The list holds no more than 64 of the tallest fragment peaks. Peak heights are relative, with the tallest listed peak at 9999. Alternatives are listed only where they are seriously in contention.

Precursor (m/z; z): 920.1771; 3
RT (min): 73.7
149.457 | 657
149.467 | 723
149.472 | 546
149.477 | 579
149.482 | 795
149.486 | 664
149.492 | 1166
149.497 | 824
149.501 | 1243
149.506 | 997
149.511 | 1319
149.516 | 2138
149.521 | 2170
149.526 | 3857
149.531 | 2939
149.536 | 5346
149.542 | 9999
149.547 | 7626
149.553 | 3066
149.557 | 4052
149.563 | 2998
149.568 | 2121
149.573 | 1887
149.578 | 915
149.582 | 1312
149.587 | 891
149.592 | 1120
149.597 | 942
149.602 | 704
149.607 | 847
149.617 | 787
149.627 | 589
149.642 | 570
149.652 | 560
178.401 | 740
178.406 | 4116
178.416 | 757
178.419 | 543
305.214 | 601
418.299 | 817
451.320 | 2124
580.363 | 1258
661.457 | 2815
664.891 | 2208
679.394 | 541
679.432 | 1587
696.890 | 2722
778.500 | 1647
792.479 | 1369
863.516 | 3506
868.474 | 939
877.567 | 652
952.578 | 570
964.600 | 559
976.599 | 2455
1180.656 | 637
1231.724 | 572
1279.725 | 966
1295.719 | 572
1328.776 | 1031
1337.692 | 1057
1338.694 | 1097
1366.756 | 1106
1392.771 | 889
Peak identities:
  305.214 whole tag
  418.299 b1
  451.320 y1
  580.363 y2
  664.891 y10-64^2+
  679.394 b4
  679.432 y3
  696.890 y10^2+
  778.500 y4
  792.479 b5
  863.516 b6
  877.567 y5
  964.600 y6
  976.599 b7
  1180.656 b9
  1231.724 y9-64
  1279.725 b10
  1295.719 y9
  1328.776 y10-64
  1366.756 b11
  1392.771 y10
Potential peptides:
1) [+304.2071]-ISSSLAIM[+15.9949]GVSPPM[+15.9949]SSVVVEK[+304.2071] (prob. 99%)
Mods: a TMTpro tag on the N-terminus, oxidation on M8, oxidation on M14 and a TMTpro tag on K21; Chemical formula: C108[13C]14H210N24[15N]4O38S2; Matched intensity: 26%; Cleavages seen: 15 of 20; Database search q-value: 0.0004; Protein: Centrosomal protein POC5 (POC5, Q8NA72); Measured neutral mass: 2757.509 Da

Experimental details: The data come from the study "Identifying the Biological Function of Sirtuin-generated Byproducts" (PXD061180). The sample originates from Homo sapiens. Peptides were generated by digestion with trypsin. Note that the data were acquired on Orbitrap Fusion Lumos with HCD fragmentation.